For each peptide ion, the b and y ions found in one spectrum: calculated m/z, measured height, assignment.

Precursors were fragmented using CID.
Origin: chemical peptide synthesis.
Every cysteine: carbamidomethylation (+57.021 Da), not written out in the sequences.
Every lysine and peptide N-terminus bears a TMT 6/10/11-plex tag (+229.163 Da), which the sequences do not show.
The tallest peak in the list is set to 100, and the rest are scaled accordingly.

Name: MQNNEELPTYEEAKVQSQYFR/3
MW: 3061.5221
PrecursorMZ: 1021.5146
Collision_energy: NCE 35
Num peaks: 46
322.187 2 y2
361.211 13 b1
414.704 2 y6^2+
464.238 2 y7^2+
485.251 5 y3
489.269 11 b2
603.312 11 b3
613.309 5 y4
642.867 5 y8^2+
678.385 24 y9^2+
700.341 19 y5
717.355 15 b4
742.907 29 y10^2+
807.428 15 y11^2+
828.400 37 y6
846.398 29 b5
888.960 21 y12^2+
927.468 26 y7
939.483 10 y13^2+
975.440 63 b6
988.010 100 y14^2+
1044.552 42 y15^2+
1068.538 50 b14^2+
1088.524 58 b7
1109.073 34 y16^2+
1118.072 19 b15^2+
1173.594 23 y17^2+
1182.101 18 b16^2+
1225.617 10 b17^2+
1230.616 21 y18^2+
1284.726 19 y8
1286.625 10 b9
1287.637 32 y19^2+
1289.647 18 b18^2+
1351.667 11 y20^2+
1355.763 11 y9
1371.178 13 b19^2+
1444.713 81 b20^2+
1449.688 5 b10
1484.806 11 y10
1578.731 11 b11
1613.849 13 y11
1707.773 6 b12
1776.912 3 y12
1778.810 2 b13
1975.012 8 y14

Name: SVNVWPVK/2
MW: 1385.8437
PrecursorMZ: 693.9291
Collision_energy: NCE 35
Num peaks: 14
317.202 11 b1
376.276 30 y1
416.271 12 b2
475.344 4 y2
530.314 28 b3
572.397 100 y3
629.382 62 b4
758.476 55 y4
815.461 56 b5
857.545 8 y5
912.514 2 b6
971.588 17 y6
1011.582 13 b7
1070.656 7 y7

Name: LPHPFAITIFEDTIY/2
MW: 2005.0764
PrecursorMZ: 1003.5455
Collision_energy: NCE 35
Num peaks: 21
343.254 8 b1
503.308 15 b7^2+
553.832 13 b8^2+
577.366 46 b3
610.374 15 b9^2+
674.419 2 b4
683.908 29 b10^2+
748.429 48 b11^2+
805.943 100 b12^2+
821.487 13 b5
856.466 88 b13^2+
892.524 25 b6
913.008 17 b14^2+
1005.608 35 b7
1106.656 12 b8
1219.740 44 b9
1366.808 15 b10
1429.725 4 y12
1495.851 8 b11
1610.878 4 b12
1663.837 4 y14

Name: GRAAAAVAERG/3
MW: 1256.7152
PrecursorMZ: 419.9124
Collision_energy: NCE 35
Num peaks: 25
222.150 16 b2^2+
232.140 22 y2
257.669 5 b3^2+
266.148 2 y5^2+
287.192 2 b1
293.187 5 b4^2+
328.706 7 b5^2+
361.183 7 y3
364.224 21 b6^2+
408.222 2 y9^2+
413.758 19 b7^2+
432.220 43 y4
449.277 59 b8^2+
513.798 100 b9^2+
514.330 8 b3
531.289 33 y5
585.367 2 b4
602.326 28 y6
656.404 2 b5
673.363 12 y7
727.441 6 b6
744.400 7 y8
815.437 6 y9
826.510 3 b7
897.547 3 b8

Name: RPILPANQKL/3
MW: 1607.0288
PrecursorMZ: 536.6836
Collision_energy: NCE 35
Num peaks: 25
242.166 7 b2^2+
298.708 17 b3^2+
309.213 3 y3^2+
355.250 41 b4^2+
386.271 21 b1
403.776 62 b5^2+
439.295 76 b6^2+
450.279 62 y6^2+
483.324 17 b2
489.360 100 y2
496.316 62 b7^2+
506.821 10 y7^2+
560.345 100 b8^2+
596.408 14 b3
611.890 3 y9^2+
617.418 59 y3
709.492 72 b4
731.461 76 y4
738.974 3 b9^2+
802.498 31 y5
877.582 24 b6
899.551 65 y6
991.625 10 b7
1012.635 7 y7
1119.684 3 b8

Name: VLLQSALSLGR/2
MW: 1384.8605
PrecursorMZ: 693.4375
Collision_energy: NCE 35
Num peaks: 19
232.140 2 y2
329.239 53 b1
345.224 3 y3
432.257 11 y4
442.323 51 b2
545.341 9 y5
555.407 41 b3
616.378 10 y6
683.465 21 b4
703.410 25 y7
770.497 14 b5
831.468 44 y8
841.534 26 b6
944.552 56 y9
954.619 26 b7
1041.651 17 b8
1057.636 100 y10
1154.735 2 b9
1211.756 11 b10